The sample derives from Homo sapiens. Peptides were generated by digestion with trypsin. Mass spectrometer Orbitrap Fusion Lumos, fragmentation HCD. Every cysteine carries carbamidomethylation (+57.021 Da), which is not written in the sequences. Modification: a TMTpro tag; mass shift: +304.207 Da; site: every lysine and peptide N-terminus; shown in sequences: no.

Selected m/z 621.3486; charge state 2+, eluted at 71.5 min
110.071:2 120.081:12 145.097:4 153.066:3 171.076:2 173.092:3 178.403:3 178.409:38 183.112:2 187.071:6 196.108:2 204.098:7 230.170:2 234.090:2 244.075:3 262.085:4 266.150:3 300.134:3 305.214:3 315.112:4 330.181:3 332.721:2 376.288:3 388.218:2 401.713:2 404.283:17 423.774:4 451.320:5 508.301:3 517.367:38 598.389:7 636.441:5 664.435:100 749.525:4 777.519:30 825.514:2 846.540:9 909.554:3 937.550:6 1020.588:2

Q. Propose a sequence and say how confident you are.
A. VLFICTAN, confident

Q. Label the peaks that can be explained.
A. immonium F (120.081) | internal-TA-CO (145.097) | internal-TA (173.092) | y2-NH3 (187.071) | y2 (204.098) | internal-CT-CO (234.090) | internal-CT-H2O (244.075) | internal-CT (262.085) | tag ion (305.214) | a1 (376.288) | b1 (404.283) | b2 (517.367) | a3 (636.441) | b3 (664.435) | a4 (749.525) | b4 (777.519) | a5 (909.554) | b5 (937.550) | b6-H2O (1020.588)

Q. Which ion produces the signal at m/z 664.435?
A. At m/z 664.435 the ion is b3, which denotes the first 3 residues (VLF), charge 1+.

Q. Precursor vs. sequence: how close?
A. +1.3 ppm, based on a calculated m/z of 621.3478.